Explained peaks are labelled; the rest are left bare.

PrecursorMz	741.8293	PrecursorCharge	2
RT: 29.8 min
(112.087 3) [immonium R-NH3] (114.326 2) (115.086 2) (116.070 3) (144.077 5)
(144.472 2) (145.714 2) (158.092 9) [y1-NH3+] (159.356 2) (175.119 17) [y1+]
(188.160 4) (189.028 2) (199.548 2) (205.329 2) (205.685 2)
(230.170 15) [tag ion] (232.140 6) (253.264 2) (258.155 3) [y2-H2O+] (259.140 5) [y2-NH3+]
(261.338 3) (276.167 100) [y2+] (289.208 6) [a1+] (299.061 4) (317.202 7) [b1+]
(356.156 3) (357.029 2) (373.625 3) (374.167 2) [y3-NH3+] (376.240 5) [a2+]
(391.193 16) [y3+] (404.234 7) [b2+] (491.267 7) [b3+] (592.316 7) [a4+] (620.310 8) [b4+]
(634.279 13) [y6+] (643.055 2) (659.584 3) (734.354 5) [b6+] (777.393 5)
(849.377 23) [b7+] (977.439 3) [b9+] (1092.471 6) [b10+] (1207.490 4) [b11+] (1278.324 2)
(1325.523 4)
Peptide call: (+229.16)-SSSEGGDAGN(+0.98)DTR
ID confidence: 0.99
Modified residues: a TMT 6/10/11-plex tag on the N-terminus and deamidation on N10 | Chemical formula: C53[13C]4H92N17[15N]O28 | Theoretical neutral mass: 1481.6433 Da | Precursor error: +0.5 ppm | Intensity explained: 79% | Bonds covered: 10 of 12 | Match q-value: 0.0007 | Precursor neutral mass: 1481.644 Da | Stretches of unproven order: A8-G9

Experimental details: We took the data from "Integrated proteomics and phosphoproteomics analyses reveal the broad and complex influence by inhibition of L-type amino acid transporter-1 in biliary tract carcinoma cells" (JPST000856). The sample under study is from Homo sapiens. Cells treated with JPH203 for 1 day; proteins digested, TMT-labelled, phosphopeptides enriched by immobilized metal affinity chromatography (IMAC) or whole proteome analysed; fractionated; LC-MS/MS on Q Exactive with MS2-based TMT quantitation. Conditions of this sample: strain: KKU-213; material: biliary tract cancer cells; extract: whole proteome. The protease here was trypsin. The mass spectrometer was Q Exactive.